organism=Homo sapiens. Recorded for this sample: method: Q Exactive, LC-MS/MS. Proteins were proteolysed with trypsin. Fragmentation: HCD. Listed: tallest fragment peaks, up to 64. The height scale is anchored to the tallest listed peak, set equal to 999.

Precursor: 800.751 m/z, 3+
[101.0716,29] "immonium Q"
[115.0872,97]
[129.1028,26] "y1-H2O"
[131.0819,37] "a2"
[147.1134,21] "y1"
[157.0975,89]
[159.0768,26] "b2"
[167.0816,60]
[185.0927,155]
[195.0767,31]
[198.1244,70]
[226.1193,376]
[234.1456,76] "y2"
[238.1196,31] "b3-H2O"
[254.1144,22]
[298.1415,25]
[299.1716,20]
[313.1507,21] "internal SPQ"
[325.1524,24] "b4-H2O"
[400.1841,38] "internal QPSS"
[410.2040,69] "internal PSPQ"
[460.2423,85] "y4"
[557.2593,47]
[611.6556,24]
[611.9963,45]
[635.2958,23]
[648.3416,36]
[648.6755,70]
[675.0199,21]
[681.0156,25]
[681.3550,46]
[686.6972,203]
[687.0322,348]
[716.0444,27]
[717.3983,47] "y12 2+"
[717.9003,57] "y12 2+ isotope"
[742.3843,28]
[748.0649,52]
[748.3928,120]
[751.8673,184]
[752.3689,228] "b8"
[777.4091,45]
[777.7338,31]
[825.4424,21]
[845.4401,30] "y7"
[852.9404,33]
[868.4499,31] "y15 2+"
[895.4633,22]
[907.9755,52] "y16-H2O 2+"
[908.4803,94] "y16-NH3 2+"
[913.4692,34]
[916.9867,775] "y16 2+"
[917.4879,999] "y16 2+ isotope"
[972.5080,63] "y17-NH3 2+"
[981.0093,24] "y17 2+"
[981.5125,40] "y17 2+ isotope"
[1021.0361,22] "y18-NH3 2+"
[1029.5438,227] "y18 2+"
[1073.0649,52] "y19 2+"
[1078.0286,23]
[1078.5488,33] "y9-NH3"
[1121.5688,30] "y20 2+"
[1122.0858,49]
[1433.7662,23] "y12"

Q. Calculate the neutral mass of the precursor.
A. The m/z less the proton mass (1.00728), all multiplied by 3, is 2399.231 Da.

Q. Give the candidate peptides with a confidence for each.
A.
1. ASPSPQPSSQPLQIHRQTPESK [near certain, 99%]

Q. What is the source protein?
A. Echinoderm microtubule-associated protein-like 4 (EML4, Q9HC35), residues 143 to 164.

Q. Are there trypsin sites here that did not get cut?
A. It contains 1, located after R16.